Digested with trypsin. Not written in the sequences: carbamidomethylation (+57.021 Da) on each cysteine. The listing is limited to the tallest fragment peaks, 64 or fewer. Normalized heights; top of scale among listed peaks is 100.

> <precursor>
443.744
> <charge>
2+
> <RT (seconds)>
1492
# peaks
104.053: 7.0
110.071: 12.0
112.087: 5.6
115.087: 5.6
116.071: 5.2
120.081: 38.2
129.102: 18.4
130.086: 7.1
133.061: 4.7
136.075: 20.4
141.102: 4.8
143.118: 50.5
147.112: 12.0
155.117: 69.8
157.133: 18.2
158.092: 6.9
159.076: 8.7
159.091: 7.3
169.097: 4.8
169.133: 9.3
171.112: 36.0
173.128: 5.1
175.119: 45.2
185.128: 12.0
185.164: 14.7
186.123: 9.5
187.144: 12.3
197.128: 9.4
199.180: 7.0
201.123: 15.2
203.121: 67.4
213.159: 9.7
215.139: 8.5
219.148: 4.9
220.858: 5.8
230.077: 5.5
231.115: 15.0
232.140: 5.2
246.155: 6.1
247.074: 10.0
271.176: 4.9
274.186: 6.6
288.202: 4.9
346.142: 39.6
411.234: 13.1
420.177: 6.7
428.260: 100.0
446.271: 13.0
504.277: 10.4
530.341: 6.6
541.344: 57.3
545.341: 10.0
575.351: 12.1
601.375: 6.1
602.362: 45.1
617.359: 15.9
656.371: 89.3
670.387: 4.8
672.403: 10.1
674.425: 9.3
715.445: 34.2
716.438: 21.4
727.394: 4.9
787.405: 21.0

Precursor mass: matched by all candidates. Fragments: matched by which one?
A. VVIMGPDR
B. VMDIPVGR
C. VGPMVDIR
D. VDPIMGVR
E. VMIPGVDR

(B)
Tally of matched b and y ions: 2 for A, 9 for B, 3 for C, 3 for D and 4 for E.

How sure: 99%
Identified fragments:
mz,ion
104.053,immonium M
112.087,immonium R-NH3
158.092,y1-NH3
169.133,int. PV-CO
175.119,y1
197.128,int. PV
203.121,a2
231.115,b2
232.140,y2
247.074,int. MD
271.176,y5++
346.142,b3
411.234,y4-NH3
428.260,y4
541.344,y5
656.371,y6
787.405,y7